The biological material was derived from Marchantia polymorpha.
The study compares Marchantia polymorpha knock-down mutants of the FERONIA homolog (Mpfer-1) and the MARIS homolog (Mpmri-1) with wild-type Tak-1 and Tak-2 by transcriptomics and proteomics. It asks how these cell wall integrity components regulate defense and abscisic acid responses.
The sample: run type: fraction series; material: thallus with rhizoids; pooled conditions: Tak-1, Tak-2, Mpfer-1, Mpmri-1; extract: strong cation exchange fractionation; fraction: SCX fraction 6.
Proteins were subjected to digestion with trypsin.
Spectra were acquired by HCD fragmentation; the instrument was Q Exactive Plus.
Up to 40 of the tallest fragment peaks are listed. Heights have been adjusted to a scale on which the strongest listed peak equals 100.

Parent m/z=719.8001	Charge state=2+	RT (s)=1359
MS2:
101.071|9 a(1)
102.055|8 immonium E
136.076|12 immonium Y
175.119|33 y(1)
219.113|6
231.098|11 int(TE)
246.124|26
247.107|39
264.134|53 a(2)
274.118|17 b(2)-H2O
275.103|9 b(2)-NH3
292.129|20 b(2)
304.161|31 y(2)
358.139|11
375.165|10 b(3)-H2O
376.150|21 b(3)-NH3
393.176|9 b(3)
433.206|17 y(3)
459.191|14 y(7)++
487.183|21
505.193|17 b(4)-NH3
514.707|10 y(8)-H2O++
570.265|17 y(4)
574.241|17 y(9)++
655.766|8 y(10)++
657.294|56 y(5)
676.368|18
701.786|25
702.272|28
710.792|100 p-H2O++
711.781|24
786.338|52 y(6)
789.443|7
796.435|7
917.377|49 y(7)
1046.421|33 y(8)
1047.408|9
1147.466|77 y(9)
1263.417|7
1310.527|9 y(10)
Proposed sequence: QYTEMESHEER
Match confidence: near certain
Mods: none
Error: +1.8 ppm
Explained intensity: 76%
Bond coverage: 10 of 10
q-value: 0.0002
Precursor neutral mass: 1437.586 Da
Residues the ladder does not order: none